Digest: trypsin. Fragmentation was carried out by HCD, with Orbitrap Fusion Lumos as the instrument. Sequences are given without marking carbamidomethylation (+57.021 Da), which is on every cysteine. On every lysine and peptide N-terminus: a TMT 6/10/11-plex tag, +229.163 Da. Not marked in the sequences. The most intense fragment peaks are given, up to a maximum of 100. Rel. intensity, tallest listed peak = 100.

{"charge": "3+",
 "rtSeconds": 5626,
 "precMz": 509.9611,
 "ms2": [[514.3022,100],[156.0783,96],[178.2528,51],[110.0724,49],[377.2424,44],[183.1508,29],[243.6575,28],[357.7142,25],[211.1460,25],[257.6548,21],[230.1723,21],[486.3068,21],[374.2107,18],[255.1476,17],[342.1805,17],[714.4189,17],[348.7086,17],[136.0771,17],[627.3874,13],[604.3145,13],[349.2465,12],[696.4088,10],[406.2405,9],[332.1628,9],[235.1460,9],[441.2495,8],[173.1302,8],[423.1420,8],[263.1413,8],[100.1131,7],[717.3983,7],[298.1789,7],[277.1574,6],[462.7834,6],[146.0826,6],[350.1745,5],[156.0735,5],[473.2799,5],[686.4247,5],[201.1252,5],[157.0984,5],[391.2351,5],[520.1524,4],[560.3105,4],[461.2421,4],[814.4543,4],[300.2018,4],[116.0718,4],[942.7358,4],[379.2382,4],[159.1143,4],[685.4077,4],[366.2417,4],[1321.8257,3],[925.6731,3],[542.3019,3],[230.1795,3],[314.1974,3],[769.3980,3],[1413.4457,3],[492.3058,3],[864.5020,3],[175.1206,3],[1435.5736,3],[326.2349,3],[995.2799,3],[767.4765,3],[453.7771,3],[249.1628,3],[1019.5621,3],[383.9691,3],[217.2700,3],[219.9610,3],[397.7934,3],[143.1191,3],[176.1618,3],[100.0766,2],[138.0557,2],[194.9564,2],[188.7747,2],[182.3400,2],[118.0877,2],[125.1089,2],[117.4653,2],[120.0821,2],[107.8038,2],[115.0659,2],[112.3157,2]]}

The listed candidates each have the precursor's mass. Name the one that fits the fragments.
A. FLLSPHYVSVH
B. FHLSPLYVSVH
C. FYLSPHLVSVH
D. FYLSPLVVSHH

B. Count the b and y ions that match: 7 for A, 16 for B, 5 for C and 2 for D.

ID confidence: high
Fragment matches:
y1: 156.08
y2: 255.15
y3: 342.18
y4: 441.25
y5: 604.31
y6: 717.40
y7: 814.45
b1: 377.24
b2: 514.30
b2++: 257.65
b3: 627.39
b3++: 314.20
b4: 714.42
b4++: 357.71
b5++: 406.24
b6++: 462.78
b4-H2O: 696.41
b4-H2O++: 348.71
b6-H2O++: 453.78
a1: 349.25
a2: 486.31
a4: 686.42
internal-LS-CO: 173.13
internal-PL-CO: 183.15
internal-LS: 201.13
internal-PL: 211.15
internal-YV-CO: 235.15
internal-LY-CO: 249.16
internal-YV: 263.14
internal-LY: 277.16
internal-LSP: 298.18
internal-YVS-H2O: 332.16
internal-YVS: 350.17
internal-PLY: 374.21
internal-SPLY: 461.24
internal-PLYV: 473.28
internal-PLYVS: 560.31
imm. H: 110.07
imm. F: 120.08
imm. Y: 136.08
whole tag: 230.17